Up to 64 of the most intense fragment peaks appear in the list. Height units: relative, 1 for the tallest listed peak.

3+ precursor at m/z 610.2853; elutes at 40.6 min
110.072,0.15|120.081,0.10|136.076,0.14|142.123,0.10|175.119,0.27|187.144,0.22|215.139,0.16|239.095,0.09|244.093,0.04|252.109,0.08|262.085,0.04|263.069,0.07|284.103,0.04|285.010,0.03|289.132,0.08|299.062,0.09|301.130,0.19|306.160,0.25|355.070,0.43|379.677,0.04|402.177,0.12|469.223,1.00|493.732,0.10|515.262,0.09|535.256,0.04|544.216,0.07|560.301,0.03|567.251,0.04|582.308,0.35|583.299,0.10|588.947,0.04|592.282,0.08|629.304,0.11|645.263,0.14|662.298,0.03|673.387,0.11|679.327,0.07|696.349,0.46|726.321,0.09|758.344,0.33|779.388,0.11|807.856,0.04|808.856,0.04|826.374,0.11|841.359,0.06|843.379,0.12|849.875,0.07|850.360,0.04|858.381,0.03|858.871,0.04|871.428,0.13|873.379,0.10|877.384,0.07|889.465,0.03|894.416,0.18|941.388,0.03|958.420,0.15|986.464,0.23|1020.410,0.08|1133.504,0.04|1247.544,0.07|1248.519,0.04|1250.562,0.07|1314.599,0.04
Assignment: ITYHNELDM(+15.99)NLYMR
Match confidence: 99%
Modified residues: oxidation on M9; Precursor error: +3.1 ppm; Intensity explained: 74%; Protein match: Lysine--tRNA ligase (KARS1, Q15046); Protein positions: 284-297; Organism: Homo sapiens
Marked peaks: y1 at 175.119, y2 at 306.160, y3 at 469.223, y4 at 582.308, y5 at 696.349, y6 at 843.379, y7 at 958.420, y10 at 1314.599, y11++ at 726.321, y12++ at 807.856, y13++ at 858.381, b2 at 215.139, b4 at 515.262, b5 at 629.304, b6 at 758.344, b6++ at 379.677, b7 at 871.428, b8 at 986.464, b8++ at 493.732, b9 at 1133.504, b9++ at 567.251, b10 at 1247.544, y2-NH3 at 289.132, y5-NH3 at 679.327, y6-CH4SO at 779.388, y7-CH4SO at 894.416, y7-NH3 at 941.388, y13-NH3++ at 849.875, a2 at 187.144, precursor-CH4SO+++ at 588.947, int(NE) at 244.093, int(HN) at 252.109, int(M(+15.99)N) at 262.085, int(DM(+15.99)) at 263.069, int(YH) at 301.130, int(TYH) at 402.177, int(YHNE) at 544.216, H immonium at 110.072, Y immonium at 136.076

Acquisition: Sample source (organism): Homo sapiens. Fragmentation = HCD.